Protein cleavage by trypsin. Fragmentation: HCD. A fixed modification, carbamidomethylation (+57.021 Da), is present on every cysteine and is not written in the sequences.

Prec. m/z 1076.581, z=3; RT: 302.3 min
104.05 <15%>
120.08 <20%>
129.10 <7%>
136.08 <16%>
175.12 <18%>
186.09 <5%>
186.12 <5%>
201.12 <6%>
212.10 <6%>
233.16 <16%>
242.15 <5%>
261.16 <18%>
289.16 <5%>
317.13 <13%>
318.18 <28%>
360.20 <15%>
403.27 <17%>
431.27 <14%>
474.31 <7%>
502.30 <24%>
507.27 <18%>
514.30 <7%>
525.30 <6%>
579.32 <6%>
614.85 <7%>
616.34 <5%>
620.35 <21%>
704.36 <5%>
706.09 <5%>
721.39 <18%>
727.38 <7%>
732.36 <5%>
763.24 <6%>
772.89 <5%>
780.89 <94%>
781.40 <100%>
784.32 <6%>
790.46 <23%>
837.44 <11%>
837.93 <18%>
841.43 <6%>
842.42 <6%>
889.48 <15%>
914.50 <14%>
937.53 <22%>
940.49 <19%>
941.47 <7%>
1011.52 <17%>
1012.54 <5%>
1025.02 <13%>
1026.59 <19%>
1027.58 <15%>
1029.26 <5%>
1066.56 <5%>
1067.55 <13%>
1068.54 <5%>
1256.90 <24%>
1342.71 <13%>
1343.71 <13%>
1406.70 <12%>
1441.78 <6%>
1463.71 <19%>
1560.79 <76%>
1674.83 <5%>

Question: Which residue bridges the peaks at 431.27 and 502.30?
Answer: Measured gap 71.03 versus residue mass 71.04: a match to alanine (A).

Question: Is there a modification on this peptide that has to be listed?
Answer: None.

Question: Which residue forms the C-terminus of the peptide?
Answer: R = arginine.

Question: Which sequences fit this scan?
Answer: FLGIAPNSLLMANVILPGPNEEFGILFANR
Match confidence: 99%

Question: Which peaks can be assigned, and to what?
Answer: 175.12 y1 | 289.16 y2 | 360.20 y3 | 507.27 y4 | 620.35 y5 | 790.46 y7 | 937.53 y8 | 1066.56 y9 | 1406.70 y12 | 1463.71 y13 | 732.36 y13^2+ | 1560.79 y14 | 780.89 y14^2+ | 837.44 y15^2+ | 261.16 b2 | 318.18 b3 | 431.27 b4 | 502.30 b5 | 1026.59 b10 | 1342.71 b13 | 1441.78 b14 | 233.16 a2 | 403.27 a4 | 474.31 a5 | 186.09 internal-AN | 201.12 internal-SL | 212.10 internal-PN | 242.15 internal-GIA | 317.13 internal-MAN | 525.30 internal-PNSLL | 104.05 immonium M | 120.08 immonium F | 781.40 y14^2+ iso1 | 1343.71 b13 iso1

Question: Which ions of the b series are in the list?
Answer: b2, b3, b4, b5, b10, b13 and b14.